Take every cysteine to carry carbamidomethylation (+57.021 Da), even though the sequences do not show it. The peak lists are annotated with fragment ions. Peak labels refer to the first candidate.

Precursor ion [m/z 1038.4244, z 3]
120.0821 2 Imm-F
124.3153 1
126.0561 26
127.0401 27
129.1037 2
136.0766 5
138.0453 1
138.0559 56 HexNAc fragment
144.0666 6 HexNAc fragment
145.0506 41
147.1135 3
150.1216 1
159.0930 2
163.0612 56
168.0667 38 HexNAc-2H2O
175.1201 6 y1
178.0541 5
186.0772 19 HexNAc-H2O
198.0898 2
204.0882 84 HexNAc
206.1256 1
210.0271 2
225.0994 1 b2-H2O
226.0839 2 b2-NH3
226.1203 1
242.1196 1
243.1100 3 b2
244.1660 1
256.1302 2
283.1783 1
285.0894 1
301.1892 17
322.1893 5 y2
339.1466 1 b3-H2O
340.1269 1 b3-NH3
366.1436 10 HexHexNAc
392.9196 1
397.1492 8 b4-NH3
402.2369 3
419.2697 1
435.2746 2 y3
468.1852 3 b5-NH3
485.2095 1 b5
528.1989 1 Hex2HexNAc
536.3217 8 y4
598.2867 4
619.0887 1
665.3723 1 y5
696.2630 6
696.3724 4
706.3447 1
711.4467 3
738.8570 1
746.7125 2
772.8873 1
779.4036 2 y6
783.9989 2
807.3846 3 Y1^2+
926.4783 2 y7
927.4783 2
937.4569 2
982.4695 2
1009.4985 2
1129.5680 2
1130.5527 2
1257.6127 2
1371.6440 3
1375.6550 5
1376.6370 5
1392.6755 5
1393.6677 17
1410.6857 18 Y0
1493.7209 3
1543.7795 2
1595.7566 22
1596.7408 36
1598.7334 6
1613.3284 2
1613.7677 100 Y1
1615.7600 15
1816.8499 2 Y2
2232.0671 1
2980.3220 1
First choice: QNNGAFN(HexNAc2Hex8)ETLFR
Probability: 90%
Modified residues: an N-glycan of composition HexNAc2Hex8 on N7
Molecular formula: C125H197N21O70
Theoretical neutral mass: 3112.2501 Da
Share of listed intensity explained: 51%
Bond coverage: 8 of 11
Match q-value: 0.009
Protein: Transferrin receptor protein 1 (TFRC, P02786)
Protein's organism: Homo sapiens

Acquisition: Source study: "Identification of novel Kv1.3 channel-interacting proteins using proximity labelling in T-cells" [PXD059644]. The sample is from Homo sapiens. Conditions of this sample: strain: Jurkat clone E6-1; material: cells; medium: RPMI-1640 with 10% FBS. Digestion: trypsin. Instrument used: Q Exactive. Multiply charged fragments may be listed at their singly charged m/z, since the data were charge-deconvoluted.